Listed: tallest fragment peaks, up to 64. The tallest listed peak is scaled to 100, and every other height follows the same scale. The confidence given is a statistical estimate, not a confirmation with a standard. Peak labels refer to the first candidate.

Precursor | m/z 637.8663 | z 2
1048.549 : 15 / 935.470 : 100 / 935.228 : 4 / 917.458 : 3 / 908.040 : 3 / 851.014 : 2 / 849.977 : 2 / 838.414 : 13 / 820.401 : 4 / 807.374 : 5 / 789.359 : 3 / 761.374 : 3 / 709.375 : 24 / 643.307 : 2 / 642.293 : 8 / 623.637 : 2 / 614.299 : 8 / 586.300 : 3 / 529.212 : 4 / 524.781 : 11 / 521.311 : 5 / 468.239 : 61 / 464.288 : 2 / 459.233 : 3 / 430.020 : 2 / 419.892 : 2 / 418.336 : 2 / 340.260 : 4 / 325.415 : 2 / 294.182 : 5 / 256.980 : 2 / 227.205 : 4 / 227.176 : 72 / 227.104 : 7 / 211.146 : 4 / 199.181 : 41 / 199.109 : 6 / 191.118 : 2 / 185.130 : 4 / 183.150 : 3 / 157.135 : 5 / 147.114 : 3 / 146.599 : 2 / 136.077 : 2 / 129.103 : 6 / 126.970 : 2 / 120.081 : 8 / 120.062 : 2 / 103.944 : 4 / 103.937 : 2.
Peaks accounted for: 147.114 = y1 +K | 294.182 = y2 +F | 464.288 = y4 +GI | 521.311 = y5 +G | 709.375 = y7 +GM | 838.414 = y8 +E | 935.470 = y9 +P | 468.239 = y9++ | 1048.549 = y10 +L | 524.781 = y10++ | 227.176 = b2 +LL | 340.260 = b3 +L | 129.103 = y1-H2O | 820.401 = y8-H2O | 917.458 = y9-H2O | 459.233 = y9-H2O++ | 199.181 = a2 | 183.150 = int(LP-CO) | 199.109 = int(PE-CO) | 211.146 = int(LP) | 227.104 = int(PE) | 529.212 = int(PEGMGG) | 120.081 = imm. F
ID: LLLPEGMGGIFK, 99%
PTMs: none; Molecular formula: C60H99N13O15S; Calculated monoisotopic mass: 1273.7104 Da; Bonds covered: 8 of 11; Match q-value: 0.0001; Observed mass: 1273.718 Da

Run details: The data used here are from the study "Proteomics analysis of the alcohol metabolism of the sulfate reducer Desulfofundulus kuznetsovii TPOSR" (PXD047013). Species sampled: Desulfofundulus sp. TPOSR. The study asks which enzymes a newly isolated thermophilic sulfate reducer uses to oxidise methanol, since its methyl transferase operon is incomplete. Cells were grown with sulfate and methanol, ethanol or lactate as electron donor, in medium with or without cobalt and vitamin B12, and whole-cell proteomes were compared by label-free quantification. Sample conditions: strain: TPOSR (DSM 110707); genome: GCF_011393055.1; material: cells; treatment: lactate (20 mM) as electron donor; time: mid-exponential phase. The digest was prepared with trypsin. Spectra were acquired by HCD fragmentation; the instrument was Orbitrap Exploris 480.